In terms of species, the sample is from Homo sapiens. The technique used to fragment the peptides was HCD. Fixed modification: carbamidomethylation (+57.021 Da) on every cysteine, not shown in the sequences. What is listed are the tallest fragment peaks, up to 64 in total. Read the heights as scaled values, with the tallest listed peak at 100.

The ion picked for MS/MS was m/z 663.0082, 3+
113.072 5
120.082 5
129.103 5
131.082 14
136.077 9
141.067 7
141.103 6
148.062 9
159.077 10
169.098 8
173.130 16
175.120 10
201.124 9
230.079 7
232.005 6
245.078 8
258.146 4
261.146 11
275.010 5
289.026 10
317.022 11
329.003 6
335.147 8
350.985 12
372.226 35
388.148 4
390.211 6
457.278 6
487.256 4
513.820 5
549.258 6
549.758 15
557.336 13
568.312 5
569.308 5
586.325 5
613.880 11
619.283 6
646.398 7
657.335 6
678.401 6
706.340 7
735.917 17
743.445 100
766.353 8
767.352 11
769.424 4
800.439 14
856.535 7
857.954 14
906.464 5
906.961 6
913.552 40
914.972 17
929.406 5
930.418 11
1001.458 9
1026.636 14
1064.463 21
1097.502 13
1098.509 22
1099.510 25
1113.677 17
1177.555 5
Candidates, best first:
1. GTNDEDELSLGLPTELKR (confidence 0.99)
Modifications: none; Molecular formula: C83H139N23O33; Monoisotopic mass: 1985.9906 Da; Precursor mass error: +6.1 ppm; Matched intensity: 58%; Protein match: Reticulophagy regulator 1 (RETREG1, Q9H6L5); Neutral mass: 1986.003 Da; Order not fixed by the main ion series: G1-T2, T14-K17
Interpreted peaks:
131.082 → a2
141.067 → b2-H2O
159.077 → b2
173.130 → int(LS-CO)
175.120 → y1
201.124 → int(LS)
230.079 → int(ND)
245.078 → int(DE)
258.146 → int(SLG)
372.226 → y6^2
388.148 → b4
457.278 → y8^2
513.820 → y9^2
557.336 → y10^2
613.880 → y11^2
646.398 → y5
657.335 → prec-NH3^3
678.401 → y12^2
735.917 → y13^2
743.445 → y6
800.439 → y14^2
856.535 → y7
857.954 → y15^2
906.464 → y16-NH3^2
906.961 → b17^2
913.552 → y8
914.972 → y16^2
1026.636 → y9
1113.677 → y10